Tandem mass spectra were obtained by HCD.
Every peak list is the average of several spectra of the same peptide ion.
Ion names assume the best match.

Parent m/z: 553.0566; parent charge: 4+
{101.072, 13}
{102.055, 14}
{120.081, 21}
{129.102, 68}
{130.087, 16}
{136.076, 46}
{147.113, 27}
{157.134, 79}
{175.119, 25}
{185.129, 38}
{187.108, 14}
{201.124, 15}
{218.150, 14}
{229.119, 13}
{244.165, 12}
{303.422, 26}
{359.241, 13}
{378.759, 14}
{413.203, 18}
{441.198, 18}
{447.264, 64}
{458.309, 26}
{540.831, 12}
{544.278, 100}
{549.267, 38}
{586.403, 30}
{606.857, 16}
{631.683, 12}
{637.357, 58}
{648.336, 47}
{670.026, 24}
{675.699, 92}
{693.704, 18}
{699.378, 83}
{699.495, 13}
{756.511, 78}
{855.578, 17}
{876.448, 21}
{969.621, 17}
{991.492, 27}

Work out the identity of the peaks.
175.119 y1 +R; 359.241 y3 +AL; 458.309 y4 +V; 586.403 y5 +K; 699.495 y6 +I; 756.511 y7 +G; 378.759 y7++; 855.578 y8 +V; 969.621 y9 +N; 606.857 y11++ +DQ; 637.357 y17+++; 675.699 y18+++ +D; 699.378 y19+++ +A; 185.129 b2 +LA; 540.831 y10-NH3++; 157.134 a2; 201.124 int DL-CO; 229.119 int DL; 101.072 imm. Q; 102.055 imm. E

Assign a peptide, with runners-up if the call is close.
LADLRGQNEDQNVGIKVALR
Assignment confidence: 0.99
Alternatives: none in contention

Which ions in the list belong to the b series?
b2.

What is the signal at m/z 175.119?
At m/z 175.119 the ion is y1, which denotes the last residue (R), charge 1+.